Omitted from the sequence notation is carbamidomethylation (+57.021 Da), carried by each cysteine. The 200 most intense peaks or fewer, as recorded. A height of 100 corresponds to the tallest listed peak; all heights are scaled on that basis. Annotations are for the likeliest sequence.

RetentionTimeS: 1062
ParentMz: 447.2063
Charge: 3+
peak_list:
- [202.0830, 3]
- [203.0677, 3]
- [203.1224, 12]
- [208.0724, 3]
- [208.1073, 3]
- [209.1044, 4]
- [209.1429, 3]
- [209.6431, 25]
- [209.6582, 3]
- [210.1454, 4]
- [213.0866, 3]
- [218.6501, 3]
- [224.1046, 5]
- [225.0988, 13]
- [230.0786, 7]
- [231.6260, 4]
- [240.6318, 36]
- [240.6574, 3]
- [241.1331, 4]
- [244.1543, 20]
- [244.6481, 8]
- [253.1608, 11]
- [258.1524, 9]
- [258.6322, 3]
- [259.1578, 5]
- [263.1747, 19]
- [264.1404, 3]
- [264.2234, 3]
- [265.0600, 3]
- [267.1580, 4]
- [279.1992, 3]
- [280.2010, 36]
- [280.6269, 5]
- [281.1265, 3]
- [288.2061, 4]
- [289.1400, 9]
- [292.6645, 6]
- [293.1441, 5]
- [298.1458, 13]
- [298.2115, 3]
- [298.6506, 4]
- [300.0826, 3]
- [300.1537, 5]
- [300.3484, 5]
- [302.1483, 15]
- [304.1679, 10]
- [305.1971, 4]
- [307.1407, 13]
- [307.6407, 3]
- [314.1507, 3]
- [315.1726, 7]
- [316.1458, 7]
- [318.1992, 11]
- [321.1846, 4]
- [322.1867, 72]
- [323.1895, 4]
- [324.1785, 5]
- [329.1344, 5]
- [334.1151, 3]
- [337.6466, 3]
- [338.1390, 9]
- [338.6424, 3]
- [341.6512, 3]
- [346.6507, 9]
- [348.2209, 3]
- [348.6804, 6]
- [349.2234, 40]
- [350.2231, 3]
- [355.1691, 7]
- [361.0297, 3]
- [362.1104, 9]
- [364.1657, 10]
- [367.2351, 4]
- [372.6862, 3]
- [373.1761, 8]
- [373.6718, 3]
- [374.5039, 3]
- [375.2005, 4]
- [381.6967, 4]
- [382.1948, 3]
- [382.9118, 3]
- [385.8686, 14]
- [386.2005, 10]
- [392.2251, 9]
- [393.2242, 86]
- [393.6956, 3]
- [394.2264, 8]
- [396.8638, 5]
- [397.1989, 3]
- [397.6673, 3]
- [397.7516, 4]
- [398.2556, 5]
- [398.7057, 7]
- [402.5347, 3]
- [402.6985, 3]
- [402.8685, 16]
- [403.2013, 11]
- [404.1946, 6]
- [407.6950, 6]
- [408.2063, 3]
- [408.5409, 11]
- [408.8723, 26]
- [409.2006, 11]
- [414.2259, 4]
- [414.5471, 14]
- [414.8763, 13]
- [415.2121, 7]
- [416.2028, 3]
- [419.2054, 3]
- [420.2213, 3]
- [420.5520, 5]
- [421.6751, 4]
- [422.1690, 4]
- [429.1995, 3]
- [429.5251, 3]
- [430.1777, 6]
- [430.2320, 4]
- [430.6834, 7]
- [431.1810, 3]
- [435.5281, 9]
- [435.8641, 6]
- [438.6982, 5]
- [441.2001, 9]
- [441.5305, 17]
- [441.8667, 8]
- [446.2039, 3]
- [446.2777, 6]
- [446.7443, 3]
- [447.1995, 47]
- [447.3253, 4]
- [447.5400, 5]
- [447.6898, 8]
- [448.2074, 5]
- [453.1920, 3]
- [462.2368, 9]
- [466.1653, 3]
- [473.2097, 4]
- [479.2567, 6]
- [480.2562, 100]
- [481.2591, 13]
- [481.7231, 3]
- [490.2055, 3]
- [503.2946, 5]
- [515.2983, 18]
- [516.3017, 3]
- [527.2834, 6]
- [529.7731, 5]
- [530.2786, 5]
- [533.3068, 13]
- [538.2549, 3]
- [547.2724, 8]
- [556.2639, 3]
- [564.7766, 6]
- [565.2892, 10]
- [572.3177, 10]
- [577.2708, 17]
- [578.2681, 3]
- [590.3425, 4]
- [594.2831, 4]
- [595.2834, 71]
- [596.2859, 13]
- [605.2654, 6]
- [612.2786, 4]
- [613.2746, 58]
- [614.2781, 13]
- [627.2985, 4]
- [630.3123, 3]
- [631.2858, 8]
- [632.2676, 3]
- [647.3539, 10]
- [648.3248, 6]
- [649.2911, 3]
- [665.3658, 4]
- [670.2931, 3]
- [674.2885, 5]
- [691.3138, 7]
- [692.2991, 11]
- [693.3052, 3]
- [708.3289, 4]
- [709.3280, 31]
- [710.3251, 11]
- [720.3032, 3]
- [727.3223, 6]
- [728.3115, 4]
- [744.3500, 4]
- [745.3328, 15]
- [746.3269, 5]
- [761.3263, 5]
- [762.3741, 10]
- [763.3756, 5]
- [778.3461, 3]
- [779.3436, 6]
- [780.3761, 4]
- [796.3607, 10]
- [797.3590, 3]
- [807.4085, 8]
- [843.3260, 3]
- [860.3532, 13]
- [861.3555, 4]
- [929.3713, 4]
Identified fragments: no ion series assigned
Leading candidate: no peptide assigned
Neutral mass: 1338.597 Da

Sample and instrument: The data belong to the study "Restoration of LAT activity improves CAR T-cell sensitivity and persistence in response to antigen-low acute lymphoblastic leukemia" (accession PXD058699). The sample analysed here came from Homo sapiens. The sample: strain: Jurkat (CD22BBz CAR clone) co-incubated with NALM6; material: cells; time: 15 min co-incubation; extract: phosphopeptides (TiO2 and Fe-NTA enrichment); fraction: high pH fraction 11. The enzyme used for digestion was trypsin. Instrument: Q Exactive HF-X; fragmentation: HCD.